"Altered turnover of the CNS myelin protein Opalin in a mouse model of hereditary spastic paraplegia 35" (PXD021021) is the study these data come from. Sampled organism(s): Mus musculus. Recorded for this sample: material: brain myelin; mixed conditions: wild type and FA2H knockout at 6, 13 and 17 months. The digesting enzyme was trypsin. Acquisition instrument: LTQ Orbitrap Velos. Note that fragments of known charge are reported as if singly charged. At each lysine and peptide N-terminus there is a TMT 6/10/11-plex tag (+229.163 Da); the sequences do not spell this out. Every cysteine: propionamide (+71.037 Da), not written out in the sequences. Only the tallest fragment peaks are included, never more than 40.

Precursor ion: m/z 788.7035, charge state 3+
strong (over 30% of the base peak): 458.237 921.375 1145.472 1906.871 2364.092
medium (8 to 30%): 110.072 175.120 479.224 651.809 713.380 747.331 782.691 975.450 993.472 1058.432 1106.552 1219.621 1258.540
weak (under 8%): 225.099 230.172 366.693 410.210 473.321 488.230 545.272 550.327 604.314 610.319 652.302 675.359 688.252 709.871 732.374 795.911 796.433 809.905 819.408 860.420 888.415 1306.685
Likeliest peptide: SSEAAGSSSLISHCSSDPADR (prob. 99%)
PTMs: only the fixed ones | Theoretical neutral mass: 2363.0862 Da | Precursor mass error: +1.0 ppm | Cleavages seen: 12 of 20 | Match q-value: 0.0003 | Protein's organism: Mus musculus
Marked peaks: 110.072 (imm. H), 175.120 (y(1)), 225.099 (internal SH), 230.172 (whole tag), 458.237 (y(4)), 604.314 (b(4)), 675.359 (b(5)), 732.374 (b(6)), 747.331 (y(7)), 782.691 (parent-H2O³⁺), 819.408 (b(7)), 888.415 (b(8)-H2O), 921.375 (y(8)), 975.450 (b(9)-H2O), 993.472 (b(9)), 1058.432 (y(9)), 1106.552 (b(10)), 1145.472 (y(10)), 1219.621 (b(11)), 1258.540 (y(11)), 1306.685 (b(12)), 1906.871 (b(17)), 2364.092 (parent)